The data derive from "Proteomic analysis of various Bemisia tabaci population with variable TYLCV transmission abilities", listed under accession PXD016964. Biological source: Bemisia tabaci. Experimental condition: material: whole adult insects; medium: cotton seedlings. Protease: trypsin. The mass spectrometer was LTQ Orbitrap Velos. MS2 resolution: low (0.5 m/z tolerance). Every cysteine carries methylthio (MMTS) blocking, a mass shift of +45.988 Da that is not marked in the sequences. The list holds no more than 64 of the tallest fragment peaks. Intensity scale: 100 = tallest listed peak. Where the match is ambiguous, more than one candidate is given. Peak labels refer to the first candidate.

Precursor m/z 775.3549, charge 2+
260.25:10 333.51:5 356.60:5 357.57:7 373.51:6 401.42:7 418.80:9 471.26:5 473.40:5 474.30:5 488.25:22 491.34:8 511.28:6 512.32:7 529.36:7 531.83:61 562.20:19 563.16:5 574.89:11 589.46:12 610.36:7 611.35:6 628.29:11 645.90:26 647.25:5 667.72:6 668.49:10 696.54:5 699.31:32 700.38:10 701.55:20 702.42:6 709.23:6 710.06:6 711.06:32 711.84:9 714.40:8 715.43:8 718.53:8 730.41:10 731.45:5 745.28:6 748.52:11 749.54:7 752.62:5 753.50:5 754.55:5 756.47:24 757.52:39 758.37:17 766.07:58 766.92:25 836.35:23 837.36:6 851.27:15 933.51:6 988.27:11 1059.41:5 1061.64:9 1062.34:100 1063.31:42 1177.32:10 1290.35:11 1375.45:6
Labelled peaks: 1062.34 y9; 531.83 y9^2+; 766.07 prec-H2O^2+; 1063.31 y9 isotope; 699.31 y6; 645.90 y11^2+; 836.35 y7; 488.25 b4; 562.20 y5; 851.27 b7; 589.46 y10^2+; 988.27 b8; 1290.35 y11; 1177.32 y10; 260.25 b2; 700.38 y6 isotope; 418.80 y7^2+; 491.34 y4; 714.40 b6; 837.36 y7 isotope; 1375.45 b12; 471.26 b4-NH3; 563.16 y5 isotope; 1059.41 b9
Best hit: MQLDPEHHANAMR
ID confidence: very high
Chemical formula: C63H100N22O20S2 | Error: +1.7 ppm | Matched intensity: 57% | Bond coverage: 8 of 12 | From protein: K Homology domain-containing protein (BEMITA_LOCUS4424, A0A9P0CEC2) | Location: 35-47 | Species: Bemisia tabaci